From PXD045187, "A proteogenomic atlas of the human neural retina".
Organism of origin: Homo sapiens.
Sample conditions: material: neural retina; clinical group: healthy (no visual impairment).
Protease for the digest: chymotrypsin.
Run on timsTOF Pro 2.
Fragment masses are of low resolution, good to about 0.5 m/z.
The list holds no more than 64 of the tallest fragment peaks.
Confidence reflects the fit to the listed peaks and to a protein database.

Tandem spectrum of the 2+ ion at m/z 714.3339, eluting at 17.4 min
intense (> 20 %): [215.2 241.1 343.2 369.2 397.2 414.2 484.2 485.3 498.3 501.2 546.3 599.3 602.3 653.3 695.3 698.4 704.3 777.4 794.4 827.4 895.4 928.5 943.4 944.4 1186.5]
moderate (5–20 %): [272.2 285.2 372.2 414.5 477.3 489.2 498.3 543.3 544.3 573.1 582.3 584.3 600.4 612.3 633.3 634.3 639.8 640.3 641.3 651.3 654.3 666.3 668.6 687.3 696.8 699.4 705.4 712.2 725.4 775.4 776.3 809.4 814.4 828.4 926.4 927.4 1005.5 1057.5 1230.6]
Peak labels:
y4	489.2
y5	546.3
y6	633.3
y7	704.3
y8	775.4
y10	943.4
b3	272.2
b4	343.2
b5	414.2
b6	485.3
b7	582.3
b8	653.3
y7-NH3	687.3
y10-NH3	926.4
b10-H2O	777.4
y10 isotope	944.4
Peptide: AEAAAAPAAASGPNQM 99%
Mass error: +1.5 ppm
Share of listed intensity explained: 33%
Bond coverage: 10 of 15
Protein: ATP synthase F(1) complex subunit delta, mitochondrial (ATP5F1D, P30049)
Location: 23-38
Species: Homo sapiens
Order not shown by the fragments: A1-A3, P13-M16